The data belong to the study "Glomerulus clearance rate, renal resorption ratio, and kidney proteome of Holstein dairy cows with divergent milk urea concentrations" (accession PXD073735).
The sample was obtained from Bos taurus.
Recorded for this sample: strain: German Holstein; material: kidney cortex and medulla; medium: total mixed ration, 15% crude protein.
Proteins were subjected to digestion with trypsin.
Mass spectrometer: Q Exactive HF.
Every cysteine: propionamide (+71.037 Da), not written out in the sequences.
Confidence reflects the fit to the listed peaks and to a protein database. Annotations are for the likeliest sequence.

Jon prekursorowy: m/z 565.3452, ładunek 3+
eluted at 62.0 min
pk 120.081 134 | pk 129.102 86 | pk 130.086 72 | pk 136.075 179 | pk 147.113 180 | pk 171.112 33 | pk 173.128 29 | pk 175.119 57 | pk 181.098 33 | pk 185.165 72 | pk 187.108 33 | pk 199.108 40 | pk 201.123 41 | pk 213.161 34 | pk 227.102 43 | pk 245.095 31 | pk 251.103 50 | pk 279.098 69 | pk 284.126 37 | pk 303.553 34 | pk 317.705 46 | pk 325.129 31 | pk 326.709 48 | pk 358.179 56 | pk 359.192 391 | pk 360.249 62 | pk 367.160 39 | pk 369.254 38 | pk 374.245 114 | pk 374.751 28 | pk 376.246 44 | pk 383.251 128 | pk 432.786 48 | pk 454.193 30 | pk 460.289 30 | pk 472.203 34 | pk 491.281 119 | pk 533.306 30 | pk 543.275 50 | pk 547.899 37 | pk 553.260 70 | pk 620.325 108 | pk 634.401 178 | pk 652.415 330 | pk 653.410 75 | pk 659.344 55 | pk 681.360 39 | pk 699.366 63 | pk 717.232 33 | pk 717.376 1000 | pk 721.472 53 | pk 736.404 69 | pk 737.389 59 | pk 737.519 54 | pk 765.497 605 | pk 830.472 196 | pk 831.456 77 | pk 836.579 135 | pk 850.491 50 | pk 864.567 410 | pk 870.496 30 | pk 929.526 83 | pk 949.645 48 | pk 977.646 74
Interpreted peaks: 129.102 = y1-H2O, 130.086 = y1-NH3, 147.113 = y1, 185.165 = int IV-CO, 187.108 = int SV, 199.108 = int PE-CO, 213.161 = int IV, 227.102 = int PE, 317.705 = b6-H2O^2, 326.709 = b6^2, 359.192 = y7^2, 374.245 = b7-H2O^2, 383.251 = b7^2, 432.786 = b8^2, 472.203 = int PEGTS, 491.281 = y5, 620.325 = y6, 634.401 = b6-H2O, 652.415 = b6, 699.366 = y7-H2O, 717.376 = y7, 765.497 = b7, 864.567 = b8, 929.526 = y9, 977.646 = b9
Suggested sequence: LRIPATIVLPEGTSVK
Estimated confidence: 90%
Chemical formula: C77H136N20O22
Monoisotopic mass: 1693.0138 Da
Mass error: -0.0 ppm
Cleavages seen: 7 of 15
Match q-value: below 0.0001
Protein's organism: Bos taurus
Neutral mass: 1693.014 Da
Order taken from the database: L1-T6, G12-V15